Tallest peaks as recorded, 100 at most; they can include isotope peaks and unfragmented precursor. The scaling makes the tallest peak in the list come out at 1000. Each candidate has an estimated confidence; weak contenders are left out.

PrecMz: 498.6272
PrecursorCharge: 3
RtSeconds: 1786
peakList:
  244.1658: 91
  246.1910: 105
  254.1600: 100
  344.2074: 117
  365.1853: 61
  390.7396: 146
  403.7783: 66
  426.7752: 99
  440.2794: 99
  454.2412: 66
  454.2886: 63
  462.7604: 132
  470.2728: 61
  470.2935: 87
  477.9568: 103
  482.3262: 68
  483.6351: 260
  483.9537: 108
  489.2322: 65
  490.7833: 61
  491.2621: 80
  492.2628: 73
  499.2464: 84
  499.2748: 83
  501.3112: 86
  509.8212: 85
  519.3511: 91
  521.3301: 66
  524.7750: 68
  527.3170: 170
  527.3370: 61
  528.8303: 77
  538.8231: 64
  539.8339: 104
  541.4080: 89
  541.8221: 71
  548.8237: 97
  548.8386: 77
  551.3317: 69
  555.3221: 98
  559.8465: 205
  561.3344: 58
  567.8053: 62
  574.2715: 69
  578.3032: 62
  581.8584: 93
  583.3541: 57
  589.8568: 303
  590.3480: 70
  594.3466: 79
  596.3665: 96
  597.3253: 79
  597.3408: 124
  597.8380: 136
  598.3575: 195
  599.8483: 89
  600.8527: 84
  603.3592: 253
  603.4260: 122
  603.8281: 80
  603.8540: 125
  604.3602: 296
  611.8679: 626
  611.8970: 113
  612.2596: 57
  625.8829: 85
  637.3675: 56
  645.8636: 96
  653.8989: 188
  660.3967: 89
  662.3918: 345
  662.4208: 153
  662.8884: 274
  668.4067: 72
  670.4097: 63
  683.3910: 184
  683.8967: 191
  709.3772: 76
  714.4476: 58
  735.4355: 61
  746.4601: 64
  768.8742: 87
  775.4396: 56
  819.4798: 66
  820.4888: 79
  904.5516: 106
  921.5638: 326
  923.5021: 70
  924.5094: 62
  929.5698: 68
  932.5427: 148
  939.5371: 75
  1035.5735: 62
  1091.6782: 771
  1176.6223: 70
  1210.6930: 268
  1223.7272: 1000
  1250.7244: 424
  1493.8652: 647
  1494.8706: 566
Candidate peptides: {"(cam)-LIDRPLRPTMPK": "85%"}
Mods: carbamidomethylation on the N-terminus | Monoisotopic mass: 1492.8548 Da | Explained intensity: 25% | Bond coverage: 6 of 11 | Precursor neutral mass: 1492.860 Da | Stretches of unproven order: D3-R4, P5-R7, T9-M10, P11-K12
Peaks accounted for: 244.1658 (y2), 470.2728 (y8++), 509.8212 (b8++), 551.3317 (b9-H2O++), 555.3221 (b4), 597.3253 (y10-NH3++), 662.3918 (y11++), 662.8884 (y11++ iso1), 904.5516 (b7-NH3), 921.5638 (b7), 939.5371 (y8), 1210.6930 (y10), 1250.7244 (b10), 1493.8652 (prec), 1494.8706 (prec iso1)

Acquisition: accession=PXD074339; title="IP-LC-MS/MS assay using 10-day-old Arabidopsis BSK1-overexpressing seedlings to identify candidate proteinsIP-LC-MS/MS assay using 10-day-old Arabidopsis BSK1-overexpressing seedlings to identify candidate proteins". Sample species: Arabidopsis thaliana. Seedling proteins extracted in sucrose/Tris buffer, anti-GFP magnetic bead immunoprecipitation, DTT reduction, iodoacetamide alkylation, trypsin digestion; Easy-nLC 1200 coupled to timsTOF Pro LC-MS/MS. The proteins were cleaved with trypsin. Run on timsTOF Pro, fragmented with CID.